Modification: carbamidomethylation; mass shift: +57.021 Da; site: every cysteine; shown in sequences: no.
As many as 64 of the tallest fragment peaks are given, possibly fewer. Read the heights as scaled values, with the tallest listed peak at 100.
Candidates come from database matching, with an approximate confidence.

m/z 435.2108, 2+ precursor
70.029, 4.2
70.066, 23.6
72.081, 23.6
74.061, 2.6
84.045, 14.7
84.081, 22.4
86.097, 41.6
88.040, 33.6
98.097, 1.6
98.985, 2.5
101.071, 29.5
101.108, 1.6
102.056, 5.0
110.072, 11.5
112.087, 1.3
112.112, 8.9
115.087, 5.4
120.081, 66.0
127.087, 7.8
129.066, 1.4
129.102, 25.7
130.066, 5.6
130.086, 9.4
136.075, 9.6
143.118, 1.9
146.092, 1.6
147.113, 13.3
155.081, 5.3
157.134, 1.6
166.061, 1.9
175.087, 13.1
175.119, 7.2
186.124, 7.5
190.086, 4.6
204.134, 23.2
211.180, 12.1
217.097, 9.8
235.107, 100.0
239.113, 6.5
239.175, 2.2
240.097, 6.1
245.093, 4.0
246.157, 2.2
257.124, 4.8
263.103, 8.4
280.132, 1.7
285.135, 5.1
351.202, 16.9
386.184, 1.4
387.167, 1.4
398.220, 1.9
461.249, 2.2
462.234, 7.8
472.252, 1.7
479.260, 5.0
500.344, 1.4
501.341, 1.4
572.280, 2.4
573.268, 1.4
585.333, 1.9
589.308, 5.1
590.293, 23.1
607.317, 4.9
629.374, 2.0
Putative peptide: DFQQFGK
Confidence in the match: 99%
Next best: none close
PTMs: none; Formula: C40H56N10O12; Error: -1.0 ppm; Intensity explained: 62%; Organism: Escherichia coli; Observed mass: 868.407 Da
Fragment assignments:
147.11 y1
204.13 y2
351.20 y3
479.26 y4
607.32 y5
263.10 b2
129.10 y1-18
130.09 y1-17
186.12 y2-18
461.25 y4-18
462.23 y4-17
590.29 y5-17
245.09 b2-18
88.04 a1
235.11 a2
257.12 int(QQ)
84.05 immonium Q-17
84.08 immonium K-17
101.07 immonium Q
101.11 immonium K
120.08 immonium F

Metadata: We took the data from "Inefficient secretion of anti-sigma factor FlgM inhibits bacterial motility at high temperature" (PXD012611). The origin of the sample is Escherichia coli. The sample: run type: fraction series; material: cells; pool: peptides of all growth temperatures (37°C and 42°C); extract: high pH reversed-phase peptide fraction. Cleaved with trypsin. The measurements were made on Q Exactive.